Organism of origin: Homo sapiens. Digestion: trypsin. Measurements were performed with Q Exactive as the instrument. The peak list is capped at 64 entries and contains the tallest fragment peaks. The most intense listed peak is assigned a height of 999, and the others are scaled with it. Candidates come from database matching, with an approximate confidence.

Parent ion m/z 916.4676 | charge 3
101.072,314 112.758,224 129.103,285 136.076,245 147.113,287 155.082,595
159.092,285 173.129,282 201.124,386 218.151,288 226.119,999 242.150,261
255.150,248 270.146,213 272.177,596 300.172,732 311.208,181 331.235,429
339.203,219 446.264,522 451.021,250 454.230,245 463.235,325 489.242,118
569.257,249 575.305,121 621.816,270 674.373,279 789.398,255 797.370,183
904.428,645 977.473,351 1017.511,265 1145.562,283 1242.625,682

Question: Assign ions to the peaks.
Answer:
147.11  y1
218.15  y2
331.24  y3
446.26  y4
575.31  y5
674.37  y6
789.40  y7
904.43  y8
1017.51  y9
1145.56  y11
1242.63  y12
621.82  y12++
300.17  b2
463.24  b3
977.47  b8
129.10  y1-H2O
201.12  y2-NH3
272.18  a2
155.08  internal-PG
226.12  internal-QP
242.15  internal-LQ
339.20  internal-LQP
454.23  internal-PGALD
569.26  internal-PGALDD
101.07  imm Q
136.08  imm Y
159.09  imm W

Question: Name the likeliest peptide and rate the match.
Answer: WLYLSENALSSLQPGALDDVEN[Deamidated]LAK
Reliability: 0.99
Alternatives: none in contention